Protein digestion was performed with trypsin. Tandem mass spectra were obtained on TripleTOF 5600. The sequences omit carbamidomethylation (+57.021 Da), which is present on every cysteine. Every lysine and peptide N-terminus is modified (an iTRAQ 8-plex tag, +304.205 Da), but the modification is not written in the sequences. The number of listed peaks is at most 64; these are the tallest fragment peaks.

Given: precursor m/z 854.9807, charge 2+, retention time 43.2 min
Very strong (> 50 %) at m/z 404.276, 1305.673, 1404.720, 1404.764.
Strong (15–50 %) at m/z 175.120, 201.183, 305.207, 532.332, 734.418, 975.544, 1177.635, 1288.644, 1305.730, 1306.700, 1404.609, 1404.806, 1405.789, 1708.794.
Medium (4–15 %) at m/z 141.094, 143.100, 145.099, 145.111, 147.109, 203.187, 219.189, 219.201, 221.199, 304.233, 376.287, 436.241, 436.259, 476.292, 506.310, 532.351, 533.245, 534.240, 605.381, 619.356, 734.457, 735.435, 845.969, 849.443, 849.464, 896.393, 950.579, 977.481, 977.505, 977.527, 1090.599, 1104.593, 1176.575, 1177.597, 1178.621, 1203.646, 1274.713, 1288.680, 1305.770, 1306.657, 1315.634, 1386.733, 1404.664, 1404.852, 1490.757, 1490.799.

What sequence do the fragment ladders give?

The neutral mass calculated from the precursor m/z 854.9807 and charge 2+ is 1707.947 Da.

y ladder from the C-terminus, baseline water + proton = 19.018:
y1 175.120: +156.102 = R
y(n) 506.310: +331.190 = a gap, not read here
y(n) 605.381: +99.071 = V
y(n) 734.418: +129.037 = E
y(n) 849.443: +115.025 = D
y(n) 977.505: +128.062 = Q
y(n) 1090.599: +113.094 = L/I
y(n) 1177.635: +87.036 = S
Mass difference, last y ion to MH+: 531.32 = a gap that could be L/I + N, or Q + V, after taking off the terminal +304.21

b series, reading in from the N-terminus, initial value a proton (1.007):
b1 404.276: +403.269 = V with the terminal +304.21
b2 532.332: +128.056 = Q
b(n) 975.544: +443.212 = a gap, not read here
b(n) 1104.593: +129.049 = E
b(n) 1203.646: +99.053 = V

From these steps alone: VQSLQDEV[331.190]R. Leu and Ile weigh the same, so both are written L.

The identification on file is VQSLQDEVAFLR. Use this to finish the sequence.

AFL weighs 331.190, for the gap of 331.190.
Calculated mass 1707.946 Da; observed 1707.947 Da.

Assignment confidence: 0.99
Fragment annotation: {"y11": 1305.673, "b10-NH3": 1404.720, "b1": 404.276, "y6": 734.418, "y10": 1177.635, "y1": 175.120, "y11-NH3": 1288.644, "b6": 975.544, "b2": 532.332, "y5": 605.381, "b7": 1104.593, "a1": 376.287, "y4": 506.310, "b8": 1203.646, "y9": 1090.599, "b9": 1274.713, "y8": 977.505, "parent-H2O++": 845.969, "y7": 849.443}